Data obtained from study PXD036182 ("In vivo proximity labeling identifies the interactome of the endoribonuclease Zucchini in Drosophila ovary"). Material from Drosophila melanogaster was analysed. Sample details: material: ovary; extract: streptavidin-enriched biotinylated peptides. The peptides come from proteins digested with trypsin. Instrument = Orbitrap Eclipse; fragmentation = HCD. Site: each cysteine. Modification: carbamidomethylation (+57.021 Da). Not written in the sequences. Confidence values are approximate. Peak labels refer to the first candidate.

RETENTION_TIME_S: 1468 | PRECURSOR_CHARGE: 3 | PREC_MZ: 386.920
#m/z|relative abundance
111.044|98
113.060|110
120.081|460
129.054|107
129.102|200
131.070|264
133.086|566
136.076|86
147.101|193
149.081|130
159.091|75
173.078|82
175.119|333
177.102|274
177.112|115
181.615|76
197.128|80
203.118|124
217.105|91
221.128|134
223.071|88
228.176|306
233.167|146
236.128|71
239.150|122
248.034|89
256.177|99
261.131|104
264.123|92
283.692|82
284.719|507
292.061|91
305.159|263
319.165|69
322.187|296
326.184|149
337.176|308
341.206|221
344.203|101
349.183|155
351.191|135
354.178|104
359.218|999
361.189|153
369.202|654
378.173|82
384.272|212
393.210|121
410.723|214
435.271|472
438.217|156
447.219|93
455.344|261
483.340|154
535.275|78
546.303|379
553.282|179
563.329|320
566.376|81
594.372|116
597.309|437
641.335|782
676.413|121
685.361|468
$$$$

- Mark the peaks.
    175.119 y1 +R
  322.187 y2 +F
  435.271 y3 +L
  563.329 y4 +Q
  676.413 y5 +L
  256.177 b2 +VR
  384.272 b3 +K
  483.340 b4 +V
  305.159 y2-NH3
  546.303 y4-NH3
  239.150 b2-NH3
  120.081 b2-NH3²⁺
  233.167 b4-H2O²⁺
  455.344 a4

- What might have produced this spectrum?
  #1 VRKVLQLFR - 0.99